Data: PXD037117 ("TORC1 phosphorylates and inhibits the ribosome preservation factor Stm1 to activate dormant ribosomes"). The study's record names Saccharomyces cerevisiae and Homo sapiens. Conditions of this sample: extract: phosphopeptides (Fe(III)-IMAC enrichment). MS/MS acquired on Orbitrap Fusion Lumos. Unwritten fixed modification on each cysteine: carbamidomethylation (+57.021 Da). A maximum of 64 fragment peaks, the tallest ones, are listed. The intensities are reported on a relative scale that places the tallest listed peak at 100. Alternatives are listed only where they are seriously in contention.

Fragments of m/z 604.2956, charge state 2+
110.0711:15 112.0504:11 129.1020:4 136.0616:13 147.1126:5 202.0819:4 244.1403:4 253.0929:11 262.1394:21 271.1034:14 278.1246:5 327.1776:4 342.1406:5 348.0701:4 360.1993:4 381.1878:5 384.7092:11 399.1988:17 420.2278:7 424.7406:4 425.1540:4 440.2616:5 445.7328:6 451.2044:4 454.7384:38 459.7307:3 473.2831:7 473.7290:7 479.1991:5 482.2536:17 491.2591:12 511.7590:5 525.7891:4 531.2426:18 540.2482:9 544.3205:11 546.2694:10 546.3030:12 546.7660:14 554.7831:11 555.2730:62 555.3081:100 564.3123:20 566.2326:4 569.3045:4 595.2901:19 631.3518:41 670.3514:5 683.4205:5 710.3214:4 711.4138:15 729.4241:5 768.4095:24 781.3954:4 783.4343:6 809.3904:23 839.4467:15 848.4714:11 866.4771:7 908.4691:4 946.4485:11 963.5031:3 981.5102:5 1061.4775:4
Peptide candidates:
  SRT(+79.97)LTAVHDK | leaning
  S(+79.97)RTLTAVHDK | doubtful
Peaks accounted for (first sequence):
y_1 147.1126
y_2 262.1394
y_3 399.1988
y_5 569.3045
y_6 670.3514
y_7 783.4343
b_2 244.1403
b_3 425.1540
b_6 710.3214
b_7 809.3904
b_8 946.4485
b_8(2+) 473.7290
b_9 1061.4775
b_9(2+) 531.2426
y_1-H2O 129.1020
y_3-H2O 381.1878
y_8-H3PO4 866.4771
b_3-H3PO4 327.1776
b_4-H3PO4 440.2616
b_7-H3PO4 711.4138
b_8-H3PO4 848.4714
b_8-H3PO4(2+) 424.7406
b_9-H3PO4 963.5031
b_9-H3PO4(2+) 482.2536
a_7 781.3954
prec-H3PO4(2+) 555.3081
prec-H2O(2+) 595.2901
internal HD 253.0929
internal RT(+79.97)L 451.2044
imm. H 110.0711